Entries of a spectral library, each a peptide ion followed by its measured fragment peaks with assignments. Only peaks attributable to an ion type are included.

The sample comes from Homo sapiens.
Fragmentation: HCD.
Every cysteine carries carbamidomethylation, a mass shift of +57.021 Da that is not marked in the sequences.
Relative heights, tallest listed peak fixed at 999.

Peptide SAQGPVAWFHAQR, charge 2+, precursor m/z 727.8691
(1168.6108 999) [y10+],
(1111.5864 600) [y9+],
(1014.5449 95) [y8+],
(915.4660 642) [y7+],
(844.4272 694) [y6+],
(718.8586 66) [p-H2O++],
(658.3433 573) [y5+],
(649.3438 79) [y11++ iso1],
(648.8368 73) [y11++],
(640.3253 508) [y11-NH3++],
(584.8098 353) [y10++],
(556.2991 469) [y9++],
(511.2768 433) [y4+],
(458.2358 168) [y7++],
(374.2200 367) [y3+],
(344.1575 169) [b4+],
(287.1377 45) [b3+],
(268.1676 60) [internal-PVA],
(254.1516 50) [internal-GPV],
(200.1039 54) [internal-AQ],
(186.0891 64) [internal-QG],
(175.1202 187) [y1+],
(159.0925 31) [Imm-W],
(159.0776 218) [b2+],
(131.0829 105) [a2+],
(120.0820 59) [Imm-F],
(110.0729 298) [Imm-H]
Match probability: 99%

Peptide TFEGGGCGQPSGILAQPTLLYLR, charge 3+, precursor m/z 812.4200
(1248.5223 60) [b13+],
(1187.7081 49) [y10+],
(1074.6339 255) [y9+],
(1003.5832 215) [y8+],
(894.3348 140) [b9+],
(875.5345 999) [y7+],
(857.5206 46) [y7-H2O+],
(778.4807 146) [y6+],
(677.4332 54) [y5+],
(564.3504 52) [y4+],
(468.2834 67) [internal-PSGIL],
(451.2639 125) [y3+],
(438.2662 54) [y7++],
(355.1964 74) [internal-PSGI],
(313.1862 48) [internal-LAQ],
(288.2019 50) [y2+],
(249.1235 119) [b2+],
(242.1135 111) [internal-PSG],
(224.1033 67) [internal-PSG-H2O],
(221.1283 261) [a2+],
(215.1395 140) [internal-TL],
(200.1029 54) [internal-AQ],
(199.1084 77) [internal-PT],
(197.1286 80) [internal-TL-H2O],
(185.1280 158) [internal-LA],
(185.0921 71) [internal-PS],
(181.0968 64) [internal-PT-H2O],
(175.1188 324) [y1+],
(158.0928 59) [y1-NH3+],
(157.1332 71) [internal-LA-CO],
(136.0753 334) [Imm-Y],
(133.0432 72) [Imm-C(cam)],
(120.0809 644) [Imm-F],
(102.0555 71) [Imm-E],
(101.0712 266) [Imm-Q]
Match probability: 99%

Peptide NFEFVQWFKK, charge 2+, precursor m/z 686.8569
(1111.5940 694) [y8+],
(1093.5813 110) [y8-H2O+],
(982.5512 639) [y7+],
(835.4828 346) [y6+],
(736.4142 267) [y5+],
(719.3912 126) [y5-NH3+],
(678.3427 79) [p-NH3++],
(629.8351 115) [y9++],
(608.3567 270) [y4+],
(561.2833 61) [internal-FVQW],
(556.3061 58) [y8++],
(547.2972 61) [y8-H2O++],
(538.2291 83) [b4+],
(521.1979 38) [b4-NH3+],
(504.2484 32) [internal-EFVQ],
(491.7806 50) [y7++],
(462.2131 33) [internal-QWF],
(424.1878 51) [internal-FEF],
(422.2763 167) [y3+],
(414.2132 42) [internal-VQW],
(391.1612 478) [b3+],
(375.2031 105) [internal-FVQ],
(374.1335 80) [b3-NH3+],
(373.1520 50) [b3-H2O+],
(334.1559 46) [internal-WF],
(315.1440 52) [internal-QW],
(306.1600 31) [internal-WF-CO],
(277.1186 116) [internal-FE],
(276.1707 87) [internal-FK],
(275.2077 182) [y2+],
(262.1187 514) [b2+],
(257.1971 37) [y2-H2O+],
(249.1231 111) [internal-FE-CO],
(245.0928 146) [b2-NH3+],
(234.1238 999) [a2+],
(228.1344 86) [internal-VQ],
(159.0916 47) [Imm-W],
(147.1128 117) [y1+],
(130.0864 76) [y1-NH3+],
(129.1024 212) [y1-H2O+],
(120.0810 492) [Imm-F]
Match probability: 99%